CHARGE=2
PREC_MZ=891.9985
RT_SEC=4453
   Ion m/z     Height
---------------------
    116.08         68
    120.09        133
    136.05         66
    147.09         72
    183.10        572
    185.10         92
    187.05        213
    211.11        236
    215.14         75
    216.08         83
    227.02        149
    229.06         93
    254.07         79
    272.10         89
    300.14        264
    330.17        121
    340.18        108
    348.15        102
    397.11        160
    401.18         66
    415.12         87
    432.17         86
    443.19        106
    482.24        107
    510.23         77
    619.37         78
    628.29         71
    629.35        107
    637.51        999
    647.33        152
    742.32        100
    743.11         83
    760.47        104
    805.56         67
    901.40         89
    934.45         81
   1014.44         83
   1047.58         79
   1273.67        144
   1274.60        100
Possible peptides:
  EGIPIPELEEGFVLIK (confidence 0.99)
PTMs: none | Precursor mass error: +0.5 ppm | Share of listed intensity explained: 50% | Bonds covered: 9 of 15 | From protein: Uncharacterized protein YLR460C (YLR460C, P54007) | Location: 23-38 | Organism: Saccharomyces cerevisiae | Precursor neutral mass: 1781.982 Da | Residues the ladder does not order: E1-G2, P6-E7, E10-G11, F12-I15
Explained peaks:
147.09 → y1
619.37 → y5
805.56 → y7
934.45 → y8
1047.58 → y9
1273.67 → y11
637.51 → y11 2+
742.32 → y13 2+
187.05 → b2
300.14 → b3
397.11 → b4
510.23 → b5
628.29 → y11-H2O 2+
272.10 → a3
482.24 → a5
120.09 → imm(F)
1274.60 → y11 isotope

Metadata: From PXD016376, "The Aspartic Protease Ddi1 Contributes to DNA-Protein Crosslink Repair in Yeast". The biological material was derived from Saccharomyces cerevisiae. Sample details: material: chromatin fraction. Proteolysis was carried out with trypsin. Tandem mass spectra were obtained on Orbitrap Fusion by means of HCD fragmentation. Fragment masses are of low resolution, good to about 0.5 m/z.